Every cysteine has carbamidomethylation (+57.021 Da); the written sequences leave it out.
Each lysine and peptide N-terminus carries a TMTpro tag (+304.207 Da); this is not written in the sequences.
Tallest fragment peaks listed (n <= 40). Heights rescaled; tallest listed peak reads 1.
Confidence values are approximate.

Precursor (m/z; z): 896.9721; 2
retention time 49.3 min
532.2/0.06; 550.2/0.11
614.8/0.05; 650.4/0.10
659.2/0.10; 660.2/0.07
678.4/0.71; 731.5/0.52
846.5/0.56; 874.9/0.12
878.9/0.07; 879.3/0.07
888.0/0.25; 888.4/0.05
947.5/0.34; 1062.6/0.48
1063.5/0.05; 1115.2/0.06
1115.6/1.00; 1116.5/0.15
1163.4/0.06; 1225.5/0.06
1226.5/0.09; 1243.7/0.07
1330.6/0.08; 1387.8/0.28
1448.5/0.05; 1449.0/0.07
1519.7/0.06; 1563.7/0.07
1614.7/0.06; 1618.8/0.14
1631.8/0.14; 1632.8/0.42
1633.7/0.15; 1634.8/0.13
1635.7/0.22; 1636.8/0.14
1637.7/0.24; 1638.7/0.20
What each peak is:
550.2: b3
650.4: a4
678.4: b4
731.5: y7
846.5: y8
888.0: prec-H2O++
947.5: b7
1062.6: b8
1063.5: b8 isotope
1115.6: y11
1116.5: y11 isotope
1163.4: b9
1225.5: y12-H2O
1243.7: y12
1330.6: y13
1387.8: y14
1519.7: b13
1618.8: b14
First choice: TGSQPGDDTTALAVR
Posterior probability: 99%
Mods: only the fixed ones
Calculated monoisotopic mass: 1791.9287 Da
Explained intensity: 66%
Measured neutral mass: 1791.930 Da
Stretches of unproven order: P5-D7, T10-A13

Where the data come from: Species: Streptomyces formicae. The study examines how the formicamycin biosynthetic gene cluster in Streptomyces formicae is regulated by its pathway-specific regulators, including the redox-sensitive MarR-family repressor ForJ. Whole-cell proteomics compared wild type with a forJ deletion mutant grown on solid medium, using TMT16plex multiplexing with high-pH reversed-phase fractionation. The proteins had been digested by trypsin. Precursors were fragmented using CID; instrument: Orbitrap Eclipse. Fragments were measured at unit resolution, so match them within 0.5 m/z.